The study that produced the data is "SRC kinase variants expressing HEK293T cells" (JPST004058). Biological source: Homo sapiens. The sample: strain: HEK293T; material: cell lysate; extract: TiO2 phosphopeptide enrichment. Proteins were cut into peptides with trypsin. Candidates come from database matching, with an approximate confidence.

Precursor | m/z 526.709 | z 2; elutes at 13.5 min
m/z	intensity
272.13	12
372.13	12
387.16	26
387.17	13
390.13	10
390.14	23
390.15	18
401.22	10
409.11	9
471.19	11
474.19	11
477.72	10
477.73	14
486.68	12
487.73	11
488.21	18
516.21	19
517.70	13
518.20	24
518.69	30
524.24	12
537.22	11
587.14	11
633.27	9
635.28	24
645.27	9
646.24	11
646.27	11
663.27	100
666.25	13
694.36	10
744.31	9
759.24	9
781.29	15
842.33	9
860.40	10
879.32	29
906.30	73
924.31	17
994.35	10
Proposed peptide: RDDEFY(ph)K
P(correct): 99%
Competing matches: none
PTMs: phosphorylation on Y6; Chemical formula: C43H62N11O18P; Monoisotopic mass: 1051.4012 Da; Bonds covered: 5 of 6; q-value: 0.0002; From protein: Ubiquitin carboxyl-terminal hydrolase 4 (USP4, Q13107); Position in protein: 923-929; Taxon: Homo sapiens; Observed mass: 1051.403 Da; Order not fixed by the main ion series: R1-D2
Assigned peaks: b5 (663.27), b6 (906.30), p-NH3^2 iso1 (518.69), b3 (387.16), p-NH3^2 (518.20), y2 (390.14), b4 (516.21), a4 (488.21), y5 (781.29), y4 (666.25), p-H2O^2 (517.70), b2 (272.13), y2-H2O (372.13), y3 (537.22), b5-NH3 (646.24), p-H3PO4^2 (477.72), b5-H2O (645.27)